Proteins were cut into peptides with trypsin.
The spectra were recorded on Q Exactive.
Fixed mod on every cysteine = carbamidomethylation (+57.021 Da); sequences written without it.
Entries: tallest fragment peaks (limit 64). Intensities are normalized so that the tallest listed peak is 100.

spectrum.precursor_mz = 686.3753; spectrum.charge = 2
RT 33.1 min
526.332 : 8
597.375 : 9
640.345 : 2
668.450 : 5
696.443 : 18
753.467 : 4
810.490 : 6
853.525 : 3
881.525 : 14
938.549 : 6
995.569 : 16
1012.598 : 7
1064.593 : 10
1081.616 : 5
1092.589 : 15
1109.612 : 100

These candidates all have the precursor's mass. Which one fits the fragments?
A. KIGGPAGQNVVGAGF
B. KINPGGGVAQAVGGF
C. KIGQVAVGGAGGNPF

Candidate C, KIGQVAVGGAGGNPF. Matches (b and y ions) = 0 for A, 0 for B and 8 for C.

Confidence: high, 99%
Peak labels:
ion	m/z
b6	597.375
a7	668.450
b7	696.443
b8	753.467
b9	810.490
a10	853.525
b10	881.525
b11	938.549
b12	995.569
a13	1081.616
b13-17	1092.589
b13	1109.612